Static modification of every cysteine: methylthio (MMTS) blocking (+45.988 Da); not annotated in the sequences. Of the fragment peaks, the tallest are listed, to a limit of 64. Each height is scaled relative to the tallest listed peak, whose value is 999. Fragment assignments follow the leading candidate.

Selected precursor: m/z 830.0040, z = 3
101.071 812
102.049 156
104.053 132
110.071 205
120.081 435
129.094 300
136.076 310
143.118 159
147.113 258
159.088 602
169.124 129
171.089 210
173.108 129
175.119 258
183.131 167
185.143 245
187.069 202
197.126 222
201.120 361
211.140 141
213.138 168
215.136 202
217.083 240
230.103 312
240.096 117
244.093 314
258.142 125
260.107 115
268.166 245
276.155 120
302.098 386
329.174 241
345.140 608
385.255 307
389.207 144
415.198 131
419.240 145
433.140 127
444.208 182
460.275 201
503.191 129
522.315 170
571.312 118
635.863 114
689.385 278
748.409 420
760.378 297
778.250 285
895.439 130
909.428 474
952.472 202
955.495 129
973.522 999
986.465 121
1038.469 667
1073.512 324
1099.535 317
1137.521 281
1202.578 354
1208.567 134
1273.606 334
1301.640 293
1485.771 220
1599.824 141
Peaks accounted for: [(147.11, "y1 +K"), (276.16, "y2 +E"), (460.28, "y4 +AL"), (689.39, "y6 +TQ"), (909.43, "y8 +CA"), (1038.47, "y9 +E"), (1137.52, "y10 +V"), (1208.57, "y11 +A"), (187.07, "b2 +N(deam)A"), (302.10, "b3 +D"), (433.14, "b4 +M"), (778.25, "b7 +SEE"), (258.14, "y2-H2O"), (571.31, "y5-NH3"), (503.19, "int MQQD"), (101.07, "imm(Q)"), (104.05, "imm(M)")]
Match: N(deam)ADMSEEMQQDAVECATQALEK
Match confidence: 95%
Mass error: -0.3 ppm

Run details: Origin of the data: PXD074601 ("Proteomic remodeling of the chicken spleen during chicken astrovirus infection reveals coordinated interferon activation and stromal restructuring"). Sample: Gallus gallus. Sample conditions: strain: specific-pathogen-free White Leghorn; material: spleen; time: 4 days post-infection. Proteins were cut into peptides with trypsin. Which instrument? Q Exactive.